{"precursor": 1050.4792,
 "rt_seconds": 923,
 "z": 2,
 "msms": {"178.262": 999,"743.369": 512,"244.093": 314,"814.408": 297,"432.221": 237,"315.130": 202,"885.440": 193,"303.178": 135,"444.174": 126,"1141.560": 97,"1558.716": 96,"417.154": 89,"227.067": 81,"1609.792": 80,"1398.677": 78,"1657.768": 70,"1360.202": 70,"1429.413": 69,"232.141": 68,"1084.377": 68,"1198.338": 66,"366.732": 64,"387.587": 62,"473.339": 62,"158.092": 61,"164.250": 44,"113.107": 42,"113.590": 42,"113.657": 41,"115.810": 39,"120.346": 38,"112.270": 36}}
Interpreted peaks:
y2 232.14
y3 303.18
y4 432.22
y7 743.37
y8 814.41
y9 885.44
y11 1141.56
b2 244.09
b3 315.13
b4 444.17
y1-NH3 158.09
b2-NH3 227.07
int(C[Carbamidomethyl]QQ) 417.15
Candidates:
1. DQAEVC[Carbamidomethyl]QQQQAAPVDEAGR, firm
Formula: C83H134N28O34S
Theoretical neutral mass: 2098.9338 Da
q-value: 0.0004
Species: Mus musculus
Neutral mass: 2098.944 Da

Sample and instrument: Species of origin: Mus musculus. Experimental condition: material: heart. Digest: trypsin. The peptide ions were fragmented by HCD; the mass spectrometer was Orbitrap Fusion Lumos.